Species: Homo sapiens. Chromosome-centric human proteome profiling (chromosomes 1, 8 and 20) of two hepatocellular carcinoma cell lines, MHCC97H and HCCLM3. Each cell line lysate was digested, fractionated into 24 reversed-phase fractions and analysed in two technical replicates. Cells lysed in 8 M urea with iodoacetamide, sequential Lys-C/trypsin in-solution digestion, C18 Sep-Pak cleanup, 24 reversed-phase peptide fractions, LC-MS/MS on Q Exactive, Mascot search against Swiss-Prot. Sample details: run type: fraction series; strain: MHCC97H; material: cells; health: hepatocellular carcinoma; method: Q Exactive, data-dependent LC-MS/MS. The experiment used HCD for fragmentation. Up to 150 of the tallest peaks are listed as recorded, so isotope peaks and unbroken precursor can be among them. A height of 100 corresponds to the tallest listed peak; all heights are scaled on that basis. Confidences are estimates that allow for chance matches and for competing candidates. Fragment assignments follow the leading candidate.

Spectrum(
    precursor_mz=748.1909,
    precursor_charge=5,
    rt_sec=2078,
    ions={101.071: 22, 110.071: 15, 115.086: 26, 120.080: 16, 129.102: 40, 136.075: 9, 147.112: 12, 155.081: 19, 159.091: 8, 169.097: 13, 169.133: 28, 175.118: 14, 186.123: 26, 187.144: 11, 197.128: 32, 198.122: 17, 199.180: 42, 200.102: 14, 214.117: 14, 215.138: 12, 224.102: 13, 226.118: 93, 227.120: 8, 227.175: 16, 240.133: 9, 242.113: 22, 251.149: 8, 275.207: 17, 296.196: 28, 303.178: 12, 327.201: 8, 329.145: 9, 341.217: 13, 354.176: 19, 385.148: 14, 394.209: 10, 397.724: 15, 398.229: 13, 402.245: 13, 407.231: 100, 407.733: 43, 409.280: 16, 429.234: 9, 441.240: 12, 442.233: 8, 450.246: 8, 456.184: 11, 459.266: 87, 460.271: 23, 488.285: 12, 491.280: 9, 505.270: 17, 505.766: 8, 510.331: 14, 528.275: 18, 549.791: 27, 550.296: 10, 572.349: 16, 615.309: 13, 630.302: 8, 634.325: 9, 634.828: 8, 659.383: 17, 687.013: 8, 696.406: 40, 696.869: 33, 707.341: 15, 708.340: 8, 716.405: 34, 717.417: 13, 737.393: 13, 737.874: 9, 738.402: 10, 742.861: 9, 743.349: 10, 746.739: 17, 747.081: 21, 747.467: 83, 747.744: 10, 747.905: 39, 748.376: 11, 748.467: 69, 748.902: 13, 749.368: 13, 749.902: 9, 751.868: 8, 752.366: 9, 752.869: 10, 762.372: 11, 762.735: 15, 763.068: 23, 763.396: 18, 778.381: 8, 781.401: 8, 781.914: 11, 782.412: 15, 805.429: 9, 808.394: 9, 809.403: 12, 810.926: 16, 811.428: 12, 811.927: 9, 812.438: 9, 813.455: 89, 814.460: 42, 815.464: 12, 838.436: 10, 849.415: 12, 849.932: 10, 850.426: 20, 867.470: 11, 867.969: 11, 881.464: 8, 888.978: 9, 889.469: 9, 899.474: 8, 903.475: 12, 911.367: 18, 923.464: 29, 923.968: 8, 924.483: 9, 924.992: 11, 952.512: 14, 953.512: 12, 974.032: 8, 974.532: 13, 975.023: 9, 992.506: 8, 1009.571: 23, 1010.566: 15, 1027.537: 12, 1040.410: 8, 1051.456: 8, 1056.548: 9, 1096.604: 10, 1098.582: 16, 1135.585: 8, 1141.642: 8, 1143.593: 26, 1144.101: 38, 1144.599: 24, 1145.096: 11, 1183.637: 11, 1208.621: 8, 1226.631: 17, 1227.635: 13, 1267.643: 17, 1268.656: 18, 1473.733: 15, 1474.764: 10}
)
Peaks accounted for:
* 101.071 = imm. Q
* 110.071 = imm. H
* 169.133 = a2
* 175.118 = y1
* 197.128 = b2
* 200.102 = internal AAG
* 224.102 = internal PGS-H2O
* 240.133 = internal PAA
* 242.113 = internal PGS
* 296.196 = b3
* 303.178 = y3
* 327.201 = internal ALAA
* 341.217 = internal IGVA
* 354.176 = internal QPQ
* 394.209 = internal PQPA
* 402.245 = y4
* 407.231 = y9²⁺
* 407.733 = y9²⁺ 13C
* 409.280 = b4
* 459.266 = y5
* 460.271 = y5 13C
* 510.331 = b5
* 572.349 = y6
* 659.383 = y7
* 716.405 = y8
* 762.735 = y25³⁺
* 763.068 = y25³⁺ 13C
* 763.396 = y25³⁺ 13C2
* 805.429 = y26³⁺
* 810.926 = y18²⁺
* 811.428 = y18²⁺ 13C
* 811.927 = y18²⁺ 13C2
* 813.455 = y9
* 814.460 = y9 13C
* 815.464 = y9 13C2
* 867.470 = y19²⁺
* 867.969 = y19²⁺ 13C
* 881.464 = b10-H2O
* 899.474 = b10
* 1009.571 = y11
* 1010.566 = y11 13C
* 1027.537 = b11
* 1096.604 = y12
* 1098.582 = b12
* 1143.593 = y25²⁺
* 1144.101 = y25²⁺ 13C
* 1144.599 = y25²⁺ 13C2
* 1145.096 = y25²⁺ 13C3
* 1183.637 = y13
* 1208.621 = b13-H2O
* 1226.631 = b13
* 1227.635 = b13 13C
* 1268.656 = b27-H2O²⁺
Match: PVVLTSGTGSQAQPQPAANQALAAGTHSSPVPGSIGVAGR [firm, 99%]
Chemical formula: C159H262N50O54; Error: -3.0 ppm; Matched intensity: 43%; Backbone bonds with an ion: 23 of 39; Protein match: Pumilio homolog 1 (PUM1, Q14671); Protein positions: 35-74; Residues the ladder does not order: P1-V2, S6-S10, P16-A21, A23-H27, P30-V31, A38-G39